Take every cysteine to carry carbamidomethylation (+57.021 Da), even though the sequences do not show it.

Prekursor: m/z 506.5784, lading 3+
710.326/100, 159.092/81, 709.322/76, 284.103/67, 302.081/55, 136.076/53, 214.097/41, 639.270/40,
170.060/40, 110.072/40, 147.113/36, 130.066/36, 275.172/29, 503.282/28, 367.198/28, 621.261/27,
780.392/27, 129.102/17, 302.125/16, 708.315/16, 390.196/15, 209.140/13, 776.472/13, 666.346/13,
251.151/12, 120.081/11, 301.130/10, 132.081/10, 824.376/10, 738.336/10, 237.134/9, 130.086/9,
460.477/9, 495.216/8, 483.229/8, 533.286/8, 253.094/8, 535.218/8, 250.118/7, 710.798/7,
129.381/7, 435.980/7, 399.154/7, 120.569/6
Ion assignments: y1 +K (147.113); y3 +GA (275.172); y4 +D (390.196); y5 +I (503.282); y6 +Y (666.346); y7 +N (780.392); b2 +HL (251.151); b4 +ED (495.216); b6 +GS (639.270); b7 +V (738.336); y1-H2O (129.102); y1-NH3 (130.086); b6-H2O (621.261); imm H (110.072); imm Y (136.076)
Proposed peptide: HLEDGSVNYIDGAK
Certainty: very strong, 99%
Elemental formula: C65H100N18O24 | Bonds covered: 9 of 13 | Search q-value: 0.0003

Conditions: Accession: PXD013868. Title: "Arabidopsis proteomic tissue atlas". The sample is from Arabidopsis thaliana. Recorded for this sample: strain: Columbia-0; genotype: wild type. The proteins underwent trypsin digestion. Fragmentation: HCD; instrument: Q Exactive HF.